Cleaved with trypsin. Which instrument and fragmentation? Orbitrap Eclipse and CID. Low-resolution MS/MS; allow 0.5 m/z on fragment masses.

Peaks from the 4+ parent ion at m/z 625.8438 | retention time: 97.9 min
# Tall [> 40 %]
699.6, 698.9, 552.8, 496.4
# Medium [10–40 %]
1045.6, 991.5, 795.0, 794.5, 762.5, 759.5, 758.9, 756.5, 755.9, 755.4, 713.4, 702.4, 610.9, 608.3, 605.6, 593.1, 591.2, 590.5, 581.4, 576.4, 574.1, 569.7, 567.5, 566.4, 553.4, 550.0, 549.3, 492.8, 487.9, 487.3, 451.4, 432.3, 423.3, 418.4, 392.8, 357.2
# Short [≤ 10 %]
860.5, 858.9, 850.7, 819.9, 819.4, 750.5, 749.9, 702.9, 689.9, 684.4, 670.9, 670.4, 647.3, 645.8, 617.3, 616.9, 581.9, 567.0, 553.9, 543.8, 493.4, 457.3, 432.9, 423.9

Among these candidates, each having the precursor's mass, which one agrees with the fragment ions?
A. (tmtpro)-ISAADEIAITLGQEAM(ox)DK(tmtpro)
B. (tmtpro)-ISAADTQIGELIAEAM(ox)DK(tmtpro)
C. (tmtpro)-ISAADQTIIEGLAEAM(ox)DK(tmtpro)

It's B: (tmtpro)-ISAADTQIGELIAEAM(ox)DK(tmtpro). Tally of matched b and y ions: 11 for A, 18 for B and 15 for C.

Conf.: confident
Labelled peaks: 357.2: y3 2+; 392.8: y4 2+; 418.4: b1; 432.3: b6 2+; 451.4: y1; 457.3: y5 2+; 487.3: b2-H2O; 492.8: y6 2+; 496.4: b7 2+; 549.3: y2-NH3 or y7 2+; 566.4: y2; 576.4: b3; 581.4: b9 2+; 645.8: b10 2+; 647.3: b4; 670.4: y9 2+; 689.9: y10-H2O 2+; 698.9: y10 2+; 702.4: b11 2+; 713.4: y3; 749.9: b12-H2O 2+; 755.4: y11 2+; 758.9: b12 2+; 762.5: b5; 794.5: b13 2+; 819.4: y12 2+; 858.9: b14 2+; 991.5: b7